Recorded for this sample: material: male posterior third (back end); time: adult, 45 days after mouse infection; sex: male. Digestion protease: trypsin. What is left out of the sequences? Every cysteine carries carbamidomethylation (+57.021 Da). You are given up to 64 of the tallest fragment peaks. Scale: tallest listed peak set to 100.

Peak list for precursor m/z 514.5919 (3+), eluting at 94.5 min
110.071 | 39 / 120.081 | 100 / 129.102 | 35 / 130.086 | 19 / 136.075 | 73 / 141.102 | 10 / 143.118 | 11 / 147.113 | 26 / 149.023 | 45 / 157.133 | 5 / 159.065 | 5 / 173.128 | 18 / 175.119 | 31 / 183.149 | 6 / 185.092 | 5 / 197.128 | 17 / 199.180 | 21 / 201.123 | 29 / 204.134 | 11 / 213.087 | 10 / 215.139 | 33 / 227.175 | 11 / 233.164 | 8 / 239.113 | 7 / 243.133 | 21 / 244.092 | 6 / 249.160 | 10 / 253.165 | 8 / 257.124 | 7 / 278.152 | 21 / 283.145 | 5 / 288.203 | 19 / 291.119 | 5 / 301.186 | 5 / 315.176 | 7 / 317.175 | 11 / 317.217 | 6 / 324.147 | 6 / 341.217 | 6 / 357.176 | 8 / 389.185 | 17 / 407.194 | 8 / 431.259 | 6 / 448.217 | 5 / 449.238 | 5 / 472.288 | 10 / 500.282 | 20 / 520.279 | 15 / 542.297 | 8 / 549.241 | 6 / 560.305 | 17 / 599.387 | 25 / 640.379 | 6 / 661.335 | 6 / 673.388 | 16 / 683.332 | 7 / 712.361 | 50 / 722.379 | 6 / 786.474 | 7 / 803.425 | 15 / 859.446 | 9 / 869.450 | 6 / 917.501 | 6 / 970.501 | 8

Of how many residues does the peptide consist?
The peptide is 12 residues long.

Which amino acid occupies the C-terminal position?
Lysine, i.e. K.

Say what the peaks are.
y1 +K	147.113
y2 +M	278.152
y3 +E	407.194
y4 +I	520.279
b4	500.282
b6 +PD	712.361
y1-H2O	129.102
y1-NH3	130.086
y3-H2O	389.185
b2-NH3	253.165
a4	472.288
Imm-F	120.081
Imm-Y	136.075

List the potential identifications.
LRETPDFYIEMK (99%)

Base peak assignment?
For m/z 120.081, the assignment is Imm-F: the immonium ion of phenylalanine.

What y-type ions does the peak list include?
y1, y2, y3 and y4.